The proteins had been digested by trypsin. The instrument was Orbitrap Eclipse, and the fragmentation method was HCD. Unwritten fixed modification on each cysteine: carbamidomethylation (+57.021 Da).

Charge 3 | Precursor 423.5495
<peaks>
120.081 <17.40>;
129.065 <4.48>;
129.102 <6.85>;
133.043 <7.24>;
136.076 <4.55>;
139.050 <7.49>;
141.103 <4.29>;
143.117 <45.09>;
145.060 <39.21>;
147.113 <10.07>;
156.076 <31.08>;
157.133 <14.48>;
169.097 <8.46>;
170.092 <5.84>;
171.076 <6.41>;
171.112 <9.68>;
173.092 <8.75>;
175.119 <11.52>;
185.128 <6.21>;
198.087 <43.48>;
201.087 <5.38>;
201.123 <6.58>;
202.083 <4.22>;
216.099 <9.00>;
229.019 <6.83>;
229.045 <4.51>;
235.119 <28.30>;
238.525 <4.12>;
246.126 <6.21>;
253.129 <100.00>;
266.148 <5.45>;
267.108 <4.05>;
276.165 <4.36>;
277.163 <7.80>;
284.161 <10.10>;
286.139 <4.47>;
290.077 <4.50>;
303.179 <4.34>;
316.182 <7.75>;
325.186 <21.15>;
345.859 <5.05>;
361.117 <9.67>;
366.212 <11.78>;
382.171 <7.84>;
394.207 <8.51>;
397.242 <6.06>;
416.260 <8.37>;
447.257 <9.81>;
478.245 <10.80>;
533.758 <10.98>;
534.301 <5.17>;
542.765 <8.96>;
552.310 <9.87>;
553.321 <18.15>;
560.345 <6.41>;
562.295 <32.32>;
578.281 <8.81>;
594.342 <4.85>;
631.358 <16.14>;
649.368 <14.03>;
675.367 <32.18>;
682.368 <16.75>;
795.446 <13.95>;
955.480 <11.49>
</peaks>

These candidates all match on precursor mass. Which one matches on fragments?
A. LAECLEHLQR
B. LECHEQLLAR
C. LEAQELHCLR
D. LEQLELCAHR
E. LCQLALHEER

A, sequence LAECLEHLQR. b and y ion matches: 12 for A, 2 for B, 4 for C, 2 for D and 2 for E.

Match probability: 0.99
Matched peaks:
133.043 → immonium C(cam)
157.133 → a2
175.119 → y1
185.128 → b2
277.163 → y4^2
303.179 → y2
416.260 → y3
478.245 → y7^2
533.758 → y8-18^2
542.765 → y8^2
553.321 → y4
578.281 → y9^2
682.368 → y5
795.446 → y6
955.480 → y7
Further peaks fit a co-eluting peptide: GLDISNVK (2+, m/z 423.24): y1 147.113, b2 171.112, b3 286.139, y4 447.257, y5 560.345, y6 675.367